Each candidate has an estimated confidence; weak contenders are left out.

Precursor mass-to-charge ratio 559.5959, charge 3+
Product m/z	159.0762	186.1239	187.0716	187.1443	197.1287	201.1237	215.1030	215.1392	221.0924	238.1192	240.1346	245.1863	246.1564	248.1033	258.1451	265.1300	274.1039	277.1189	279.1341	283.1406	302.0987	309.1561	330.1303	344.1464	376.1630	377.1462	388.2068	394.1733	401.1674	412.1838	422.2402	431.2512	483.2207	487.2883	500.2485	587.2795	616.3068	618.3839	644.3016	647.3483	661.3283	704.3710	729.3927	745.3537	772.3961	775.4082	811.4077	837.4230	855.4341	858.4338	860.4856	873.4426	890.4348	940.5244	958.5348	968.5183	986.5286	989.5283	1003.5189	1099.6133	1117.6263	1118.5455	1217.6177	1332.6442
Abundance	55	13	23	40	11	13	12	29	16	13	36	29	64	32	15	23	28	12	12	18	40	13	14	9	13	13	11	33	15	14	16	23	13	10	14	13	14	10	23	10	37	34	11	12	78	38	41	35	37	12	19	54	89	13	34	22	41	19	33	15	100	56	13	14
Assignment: SADADVDIDAGSKADAR
ID confidence: 99%
Competing matches: none in contention
Modified residues: none; Formula: C66H109N21O30; Error: +0.6 ppm; Share of listed intensity explained: 31%; Backbone bonds with an ion: 11 of 16; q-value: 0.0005; Source protein: Nucleolar protein 14 (nol-14, Q9N3Q9); Measured neutral mass: 1675.766 Da; Peptide ends: one end was not made by the enzyme
Annotated peaks:
b2: 159.0762
y2: 246.1564
b3: 274.1039
internal-DAD: 302.0987
internal-DVD: 330.1303
internal-DID: 344.1464
y8++: 388.2068
internal-DADV: 401.1674
y6: 647.3483
y7: 704.3710
y8: 775.4082
y9: 890.4348
y10: 1003.5189
y11: 1118.5455
y12: 1217.6177
y13: 1332.6442

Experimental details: Sample source (organism): Caenorhabditis elegans. The sample: strain: syp-4::ha(ie29); gfp::cosa-1(meIs8); genotype: HA-tagged SYP-4, GFP-tagged COSA-1; material: meiotic nuclei from germline; time: young adult (48 hours after L1); medium: peptone-enriched nematode growth medium with E. coli OP50; treatment: bait: anti-HA antibody (SYP-4::HA); extract: anti-HA immunoprecipitation, in-gel digestion. The protease used was chymotrypsin.